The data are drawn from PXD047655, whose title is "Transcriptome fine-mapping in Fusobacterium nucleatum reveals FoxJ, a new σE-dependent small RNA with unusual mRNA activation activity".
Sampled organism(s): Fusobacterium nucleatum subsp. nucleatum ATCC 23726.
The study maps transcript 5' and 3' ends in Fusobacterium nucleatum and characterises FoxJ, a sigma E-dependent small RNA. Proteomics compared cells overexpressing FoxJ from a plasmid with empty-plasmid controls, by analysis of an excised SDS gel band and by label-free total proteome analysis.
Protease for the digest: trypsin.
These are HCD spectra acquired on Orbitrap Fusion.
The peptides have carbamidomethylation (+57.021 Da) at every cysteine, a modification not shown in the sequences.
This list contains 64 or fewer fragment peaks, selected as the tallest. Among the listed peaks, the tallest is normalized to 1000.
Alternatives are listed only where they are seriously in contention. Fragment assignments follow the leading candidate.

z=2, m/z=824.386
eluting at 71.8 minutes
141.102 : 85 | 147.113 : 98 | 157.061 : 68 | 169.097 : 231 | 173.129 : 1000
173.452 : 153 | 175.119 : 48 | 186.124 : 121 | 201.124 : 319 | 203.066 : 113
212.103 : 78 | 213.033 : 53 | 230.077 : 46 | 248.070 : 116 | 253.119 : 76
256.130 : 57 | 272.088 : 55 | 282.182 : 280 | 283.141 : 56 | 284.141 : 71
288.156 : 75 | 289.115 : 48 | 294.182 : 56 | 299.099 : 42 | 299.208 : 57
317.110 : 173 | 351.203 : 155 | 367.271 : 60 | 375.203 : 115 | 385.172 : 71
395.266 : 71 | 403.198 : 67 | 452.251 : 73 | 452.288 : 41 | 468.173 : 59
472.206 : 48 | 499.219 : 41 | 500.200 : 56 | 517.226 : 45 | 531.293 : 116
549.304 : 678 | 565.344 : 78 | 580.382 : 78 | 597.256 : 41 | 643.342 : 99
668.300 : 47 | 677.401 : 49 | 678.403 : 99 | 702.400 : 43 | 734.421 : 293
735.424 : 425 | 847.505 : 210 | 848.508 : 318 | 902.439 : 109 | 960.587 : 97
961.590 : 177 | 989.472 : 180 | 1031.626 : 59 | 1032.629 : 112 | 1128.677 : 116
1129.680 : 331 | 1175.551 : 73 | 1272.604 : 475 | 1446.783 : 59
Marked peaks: 1272.604 -> y11; 989.472 -> y9; 248.070 -> b2; 902.439 -> y8; 643.342 -> y5; 1175.551 -> y10; 175.119 -> y1
Possible sequences:
* SCKPWSGAMPEIER, probability 0.90
Modified residues: only the fixed ones | Chemical formula: C70H110N20O22S2 | Share of listed intensity explained: 12% | Cleavages seen: 7 of 13 | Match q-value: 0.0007 | Species: Fusobacterium nucleatum | Observed mass: 1646.757 Da
Apparently also in the isolation window: SISDNPALLGKPTGFK/2 at m/z 822.95, with 147.113 -> y1; 201.124 -> b2; 288.156 -> b3; 294.182 -> y2; 351.203 -> y3; 452.251 -> y4; 517.226 -> b5; 549.304 -> y5; 677.401 -> y6; 734.421 -> y7; 847.505 -> y8; 960.587 -> y9; 1031.626 -> y10; 1128.677 -> y11